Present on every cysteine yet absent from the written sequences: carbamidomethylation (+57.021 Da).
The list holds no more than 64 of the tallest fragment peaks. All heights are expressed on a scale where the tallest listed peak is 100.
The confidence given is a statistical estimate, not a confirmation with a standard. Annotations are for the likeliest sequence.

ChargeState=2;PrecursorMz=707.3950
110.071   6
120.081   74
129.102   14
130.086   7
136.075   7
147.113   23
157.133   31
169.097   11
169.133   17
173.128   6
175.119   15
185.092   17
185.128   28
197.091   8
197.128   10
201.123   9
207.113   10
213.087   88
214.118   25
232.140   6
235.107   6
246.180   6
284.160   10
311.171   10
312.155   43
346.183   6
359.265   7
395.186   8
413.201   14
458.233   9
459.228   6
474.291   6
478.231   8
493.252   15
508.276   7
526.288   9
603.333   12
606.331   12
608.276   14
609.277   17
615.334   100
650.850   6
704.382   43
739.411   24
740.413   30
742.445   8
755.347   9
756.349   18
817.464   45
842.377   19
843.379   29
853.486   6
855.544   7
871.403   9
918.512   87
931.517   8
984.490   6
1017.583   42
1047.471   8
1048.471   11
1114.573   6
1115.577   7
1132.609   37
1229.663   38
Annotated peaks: 147.113 y1, 246.180 y2, 359.265 y3, 474.291 y4, 603.333 y5, 704.382 y6, 817.464 y7, 918.512 y8, 1017.583 y9, 1132.609 y10, 1229.663 y11, 615.334 y11^2, 650.850 y12^2, 185.128 b2, 129.102 y1-H2O, 130.086 y1-NH3, 1115.577 y10-NH3, 606.331 y11-H2O^2, 157.133 a2, 169.097 AP internal, 173.128 VT-CO internal, 185.092 PD-CO internal, 201.123 VT internal, 213.087 PD internal, 312.155 PDV internal, 413.201 PDVT internal, 526.288 PDVTL internal
Best match: LAPDVTLTEDLVK
Confidence: 0.99
Also possible: none in contention
Calculated mass: 1412.7763 Da; Precursor neutral mass: 1412.775 Da

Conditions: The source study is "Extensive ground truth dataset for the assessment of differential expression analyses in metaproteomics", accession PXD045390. FASP (pure cultures, matrix 1) or S-Trap (matrices 2, 3) lysis and tryptic digestion, C18 desalting; peptides mixed at defined ratios; 1 µg on 75 cm C18 nanoLC, 140 min gradient, Orbitrap Exploris 480 DDA top15. Enzymatic digestion was performed using trypsin. MS instrument: Orbitrap Exploris 480 | fragmentation: HCD.